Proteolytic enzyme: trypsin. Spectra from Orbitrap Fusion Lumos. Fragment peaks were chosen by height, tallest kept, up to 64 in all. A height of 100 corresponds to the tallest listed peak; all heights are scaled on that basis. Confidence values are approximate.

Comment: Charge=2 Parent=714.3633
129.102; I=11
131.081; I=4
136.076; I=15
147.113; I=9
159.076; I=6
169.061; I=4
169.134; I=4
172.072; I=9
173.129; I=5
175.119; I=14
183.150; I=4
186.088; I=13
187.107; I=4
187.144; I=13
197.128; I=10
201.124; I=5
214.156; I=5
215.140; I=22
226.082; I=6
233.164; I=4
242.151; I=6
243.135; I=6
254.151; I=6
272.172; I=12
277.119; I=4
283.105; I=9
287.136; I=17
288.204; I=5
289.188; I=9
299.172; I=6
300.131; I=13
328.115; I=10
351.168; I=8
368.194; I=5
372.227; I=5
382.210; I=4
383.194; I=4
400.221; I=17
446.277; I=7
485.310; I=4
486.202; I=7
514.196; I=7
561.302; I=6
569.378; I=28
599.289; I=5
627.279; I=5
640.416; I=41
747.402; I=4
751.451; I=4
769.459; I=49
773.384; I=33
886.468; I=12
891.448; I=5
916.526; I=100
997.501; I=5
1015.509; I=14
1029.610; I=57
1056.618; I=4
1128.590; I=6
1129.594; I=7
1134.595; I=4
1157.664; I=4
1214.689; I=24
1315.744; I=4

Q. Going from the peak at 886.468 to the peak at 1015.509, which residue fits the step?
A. The gap comes to 129.041. The residue that fits is glutamate (E), residue mass 129.043.

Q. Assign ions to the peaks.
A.
  147.11 y1 +K
  446.28 y3 +WL
  561.30 y4 +D
  773.38 y6 +PD
  886.47 y7 +L
  1015.51 y8 +E
  1128.59 y9 +I
  172.07 b2 +GN
  300.13 b3 +Q
  129.10 y1-H2O
  997.50 y8-H2O
  283.11 b3-NH3
  1129.59 y9 13C

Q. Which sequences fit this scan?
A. {"GNQIELPDDWLK": 0.99}

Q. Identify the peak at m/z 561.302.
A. The annotation at m/z 561.302 is y4, which stands for the last 4 residues (DWLK), charge 1+.

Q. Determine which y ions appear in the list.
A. y1, y3, y4, y6, y7, y8 and y9.

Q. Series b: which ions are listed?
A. b2 and b3.